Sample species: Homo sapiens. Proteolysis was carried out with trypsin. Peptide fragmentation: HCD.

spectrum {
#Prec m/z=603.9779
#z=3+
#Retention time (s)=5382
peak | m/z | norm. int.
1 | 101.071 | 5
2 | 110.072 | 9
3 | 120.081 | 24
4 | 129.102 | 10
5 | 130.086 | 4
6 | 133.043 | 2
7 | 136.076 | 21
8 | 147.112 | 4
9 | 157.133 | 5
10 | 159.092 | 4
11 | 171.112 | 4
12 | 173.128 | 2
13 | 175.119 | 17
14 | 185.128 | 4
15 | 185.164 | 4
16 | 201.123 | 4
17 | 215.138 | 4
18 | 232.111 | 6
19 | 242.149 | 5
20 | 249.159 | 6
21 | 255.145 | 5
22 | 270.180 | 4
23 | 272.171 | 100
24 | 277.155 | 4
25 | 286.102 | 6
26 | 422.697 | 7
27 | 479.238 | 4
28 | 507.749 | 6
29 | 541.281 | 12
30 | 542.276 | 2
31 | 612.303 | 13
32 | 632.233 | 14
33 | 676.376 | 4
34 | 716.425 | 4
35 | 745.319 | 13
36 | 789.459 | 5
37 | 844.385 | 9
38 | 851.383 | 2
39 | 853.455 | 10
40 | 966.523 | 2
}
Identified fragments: [(133.043, "a1"), (157.133, "internal AI-CO"), (171.112, "internal LG"), (175.119, "y1"), (185.128, "internal AI"), (232.111, "a2"), (242.149, "internal LGA"), (255.145, "y2-NH3"), (270.180, "internal VLG"), (272.171, "y2"), (612.303, "y6"), (632.233, "b6"), (745.319, "b7"), (844.385, "b8"), (853.455, "y9")]
Top hit: C[Carbamidomethyl]VDDAAIVLGALAGPDPR
ID confidence: 90%
Mods: carbamidomethylation on C1
Elemental formula: C77H128N22O26S
Precursor mass error: +1.5 ppm
Explained intensity: 57%
Bond coverage: 7 of 17
Protein match: Glutamyl-tRNA(Gln) amidotransferase subunit A, mitochondrial (QRSL1, Q9H0R6)
Residues: 236-253
Species: Homo sapiens
Measured neutral mass: 1808.912 Da